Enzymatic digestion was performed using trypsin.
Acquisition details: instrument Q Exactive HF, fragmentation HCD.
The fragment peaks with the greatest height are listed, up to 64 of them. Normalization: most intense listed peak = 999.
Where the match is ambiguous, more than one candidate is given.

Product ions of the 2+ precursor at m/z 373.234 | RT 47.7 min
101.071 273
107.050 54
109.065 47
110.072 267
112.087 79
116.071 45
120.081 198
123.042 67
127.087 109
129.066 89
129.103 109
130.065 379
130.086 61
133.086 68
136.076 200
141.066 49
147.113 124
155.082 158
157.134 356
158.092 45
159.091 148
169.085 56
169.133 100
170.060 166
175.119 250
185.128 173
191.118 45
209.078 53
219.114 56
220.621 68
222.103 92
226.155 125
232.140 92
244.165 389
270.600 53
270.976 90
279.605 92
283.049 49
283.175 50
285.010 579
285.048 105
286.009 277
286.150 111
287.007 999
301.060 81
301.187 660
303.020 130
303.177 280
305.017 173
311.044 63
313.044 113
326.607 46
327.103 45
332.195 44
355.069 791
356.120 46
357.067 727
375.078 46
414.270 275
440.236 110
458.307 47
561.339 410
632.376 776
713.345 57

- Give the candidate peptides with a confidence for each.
  IAFLGPK
Assignment confidence: 99%

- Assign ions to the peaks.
  y(6)+ 632.376
y(3)+ 301.187
y(5)+ 561.339
y(2)+ 244.165
a(2)+ 157.134
y(4)+ 414.270
Imm-F 120.081
b(2)+ 185.128
y(2)-H2O+ 226.155
y(1)+ 147.113
y(1)-H2O+ 129.103
y(1)-NH3+ 130.086
y(3)-H2O+ 283.175
b(3)+ 332.195

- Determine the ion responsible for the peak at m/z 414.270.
  You are looking at y(4)+ at m/z 414.270, which corresponds to the last 4 residues (LGPK), charge 1+.

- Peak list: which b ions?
  b2 and b3.

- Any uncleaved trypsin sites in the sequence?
  No missed cleavages.

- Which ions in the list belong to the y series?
  y1, y2, y3, y4, y5 and y6.